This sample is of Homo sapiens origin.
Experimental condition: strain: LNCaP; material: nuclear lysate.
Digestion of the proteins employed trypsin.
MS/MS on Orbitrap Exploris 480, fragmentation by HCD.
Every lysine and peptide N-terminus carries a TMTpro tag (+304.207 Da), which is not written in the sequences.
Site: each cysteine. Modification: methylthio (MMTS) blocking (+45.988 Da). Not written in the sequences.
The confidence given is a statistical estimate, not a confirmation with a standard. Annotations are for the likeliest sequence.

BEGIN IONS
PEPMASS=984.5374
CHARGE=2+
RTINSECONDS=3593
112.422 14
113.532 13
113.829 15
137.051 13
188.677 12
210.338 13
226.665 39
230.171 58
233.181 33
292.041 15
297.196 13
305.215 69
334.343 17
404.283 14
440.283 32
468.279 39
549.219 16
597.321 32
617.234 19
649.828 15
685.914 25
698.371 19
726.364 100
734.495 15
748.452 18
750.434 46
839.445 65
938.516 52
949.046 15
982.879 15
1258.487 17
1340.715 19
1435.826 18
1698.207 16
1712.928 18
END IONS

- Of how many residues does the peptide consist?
  The peptide has 11 residues.

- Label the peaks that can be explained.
  468.28 b1+
597.32 b2+
726.36 b3+
839.45 b4+
938.52 b5+
685.91 b6++
750.43 b7++
440.28 a1+
698.37 a3+
748.45 int. KEVS
305.22 tag ion

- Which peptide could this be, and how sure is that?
  YEEIVKEVSTY (almost certain)

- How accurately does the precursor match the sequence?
  The m/z calculates to 984.5447, so the error is -7.4 ppm.

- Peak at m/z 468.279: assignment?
  m/z 468.279 is labelled b1+, which refers to the first residue (Y), charge 1+.

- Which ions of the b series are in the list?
  b1, b2, b3, b4, b5, b6 and b7.